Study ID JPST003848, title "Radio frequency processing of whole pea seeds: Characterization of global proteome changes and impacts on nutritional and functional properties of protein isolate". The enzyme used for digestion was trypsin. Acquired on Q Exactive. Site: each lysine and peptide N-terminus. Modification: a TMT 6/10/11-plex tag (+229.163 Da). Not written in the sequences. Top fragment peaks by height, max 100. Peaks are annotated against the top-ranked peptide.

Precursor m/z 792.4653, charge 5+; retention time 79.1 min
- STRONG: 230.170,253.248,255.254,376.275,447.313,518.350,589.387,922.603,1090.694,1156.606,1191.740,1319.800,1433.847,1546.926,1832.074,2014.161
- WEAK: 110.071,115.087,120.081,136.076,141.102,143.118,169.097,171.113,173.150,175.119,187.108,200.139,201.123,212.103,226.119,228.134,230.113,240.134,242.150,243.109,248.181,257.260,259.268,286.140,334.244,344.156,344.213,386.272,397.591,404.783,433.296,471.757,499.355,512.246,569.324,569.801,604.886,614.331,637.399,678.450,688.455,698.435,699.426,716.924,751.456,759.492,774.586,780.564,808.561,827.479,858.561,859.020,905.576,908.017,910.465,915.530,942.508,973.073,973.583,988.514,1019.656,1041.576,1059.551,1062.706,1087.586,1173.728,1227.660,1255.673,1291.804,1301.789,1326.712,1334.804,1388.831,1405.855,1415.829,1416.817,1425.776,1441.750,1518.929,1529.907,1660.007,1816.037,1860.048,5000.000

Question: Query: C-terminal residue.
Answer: Lysine (K)

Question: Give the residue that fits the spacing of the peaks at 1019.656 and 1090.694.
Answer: The gap comes to 71.038. The residue that fits is alanine (A), residue mass 71.037.

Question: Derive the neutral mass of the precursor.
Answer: Neutral mass = 5 × (m/z − 1.00728) = 3957.290 Da.

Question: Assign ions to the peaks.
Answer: 141.10 [PA-CO internal] | 143.12 [IG-CO internal] | 169.10 [PA internal] | 171.11 [IG internal] | 200.14 [IN-CO internal] | 212.10 [NP internal] | 228.13 [IN internal] | 230.11 [TQ internal] | 230.17 [cleaved tag] | 240.13 [PAA internal] | 242.15 [AVA internal] | 243.11 [QN internal] | 286.14 [IGD internal] | 344.16 [TQN internal] | 376.28 [y(1)] | 386.27 [b(1)] | 404.78 [b(5)^2] | 447.31 [y(2)] | 499.36 [b(2)] | 512.25 [PATQN internal] | 518.35 [y(3)] | 589.39 [y(4)] | 678.45 [b(4)-NH3] | 688.46 [y(5)] | 698.44 [PAATK internal] | 759.49 [y(6)] | 780.56 [a(5)] | 808.56 [b(5)] | 827.48 [PAATKE internal] | 858.56 [y(7)] | 859.02 [b(14)^2] | 905.58 [b(6)-NH3] | 908.02 [b(15)-NH3^2] | 922.60 [b(6)] | 973.07 [b(16)^2] | 973.58 [y(8)] | 1019.66 [b(7)] | 1090.69 [b(8)] | 1173.73 [b(9)-H2O] | 1191.74 [b(9)] | 1291.80 [a(10)] | 1301.79 [b(10)-H2O] | 1319.80 [b(10)] | 1405.86 [a(11)] | 1415.83 [b(11)-H2O] | 1416.82 [b(11)-NH3] | 1433.85 [b(11)] | 1518.93 [a(12)] | 1529.91 [b(12)-NH3] | 1546.93 [b(12)] | 1660.01 [b(13)] | 1832.07 [b(15)] | 2014.16 [y(16)]

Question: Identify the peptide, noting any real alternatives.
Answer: RIPVINPATQNIIGDIPAATKEDVDVAVAAAK, secure